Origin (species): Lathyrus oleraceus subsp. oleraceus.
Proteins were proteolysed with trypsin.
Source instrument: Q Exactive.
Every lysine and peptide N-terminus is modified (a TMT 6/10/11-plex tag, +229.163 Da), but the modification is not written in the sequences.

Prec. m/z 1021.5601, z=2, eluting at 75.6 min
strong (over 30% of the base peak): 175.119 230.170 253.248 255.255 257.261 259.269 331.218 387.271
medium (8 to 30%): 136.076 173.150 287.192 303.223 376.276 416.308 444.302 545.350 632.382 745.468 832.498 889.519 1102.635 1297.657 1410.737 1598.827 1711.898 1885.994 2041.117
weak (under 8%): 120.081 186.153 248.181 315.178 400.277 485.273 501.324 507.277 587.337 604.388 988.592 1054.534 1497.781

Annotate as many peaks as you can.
[(175.119, "y1"), (387.271, "y3"), (1054.534, "y9"), (1297.657, "y12"), (1410.737, "y13"), (1497.781, "y14"), (1598.827, "y15"), (1711.898, "y16"), (331.218, "b1"), (444.302, "b2"), (545.350, "b3"), (632.382, "b4"), (745.468, "b5"), (832.498, "b6"), (889.519, "b7"), (988.592, "b8"), (1102.635, "b9"), (485.273, "y4-NH3"), (303.223, "a1"), (416.308, "a2"), (604.388, "a4"), (120.081, "imm. F"), (136.076, "imm. Y"), (230.170, "tag ion")]

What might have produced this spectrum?
TLTSLSGVNAYGFDLVR
P(correct): 0.99

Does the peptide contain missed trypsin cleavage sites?
No, none.